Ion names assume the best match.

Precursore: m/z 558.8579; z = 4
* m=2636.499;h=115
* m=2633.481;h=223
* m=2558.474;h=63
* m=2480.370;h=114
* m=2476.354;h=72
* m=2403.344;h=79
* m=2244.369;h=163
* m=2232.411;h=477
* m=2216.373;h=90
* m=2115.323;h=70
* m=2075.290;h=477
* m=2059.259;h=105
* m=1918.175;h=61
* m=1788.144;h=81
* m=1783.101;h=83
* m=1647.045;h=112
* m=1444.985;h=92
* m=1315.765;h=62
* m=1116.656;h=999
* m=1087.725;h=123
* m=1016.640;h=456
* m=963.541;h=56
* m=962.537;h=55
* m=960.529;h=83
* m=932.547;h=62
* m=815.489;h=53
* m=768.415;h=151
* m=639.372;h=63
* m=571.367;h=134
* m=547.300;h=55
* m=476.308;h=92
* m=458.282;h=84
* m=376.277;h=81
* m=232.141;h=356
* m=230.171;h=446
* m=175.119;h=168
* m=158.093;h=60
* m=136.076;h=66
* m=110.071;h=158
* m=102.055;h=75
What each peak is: 2232.411 precursor; 230.171 cleaved tag; 376.277 y1; 102.055 Imm-E; 1315.765 b8; 932.547 b4
Candidate sequences:
1) (tmt)-EK(tmt)ESVLGNLAK(tmt)K(tmt) (prob. 90%)
Modifications: a TMT 6/10/11-plex tag on the N-terminus, a TMT 6/10/11-plex tag on K2, a TMT 6/10/11-plex tag on K11 and a TMT 6/10/11-plex tag on K12; Formula: C89[13C]16H182N20[15N]4O27; Monoisotopic mass: 2231.4024 Da; Mass error: +0.0 ppm; Source protein: Alanine aminotransferase 2 (GPT2, Q8TD30); Protein's organism: Homo sapiens; Observed mass: 2231.402 Da

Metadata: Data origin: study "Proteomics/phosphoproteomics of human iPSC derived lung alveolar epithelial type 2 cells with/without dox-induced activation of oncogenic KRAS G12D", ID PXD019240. In terms of species, the sample is from Homo sapiens. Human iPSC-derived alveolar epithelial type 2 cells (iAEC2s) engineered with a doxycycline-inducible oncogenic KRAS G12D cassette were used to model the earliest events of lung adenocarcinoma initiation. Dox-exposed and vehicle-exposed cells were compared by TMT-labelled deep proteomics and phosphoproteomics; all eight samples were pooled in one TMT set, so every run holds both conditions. Sample details: strain: iPSC line with NKX2-1 GFP and SFTPC tdTomato reporters; material: iPSC-derived alveolar epithelial type 2 cells; genotype: doxycycline-inducible KRAS G12D in AAVS1; extract: whole proteome; tmt mix: doxycycline vs vehicle. Digestion protease: trypsin. The spectra were recorded on Q Exactive HF-X. The peak lists were processed by MaxQuant, which moves fragments of known charge to their 1+ m/z.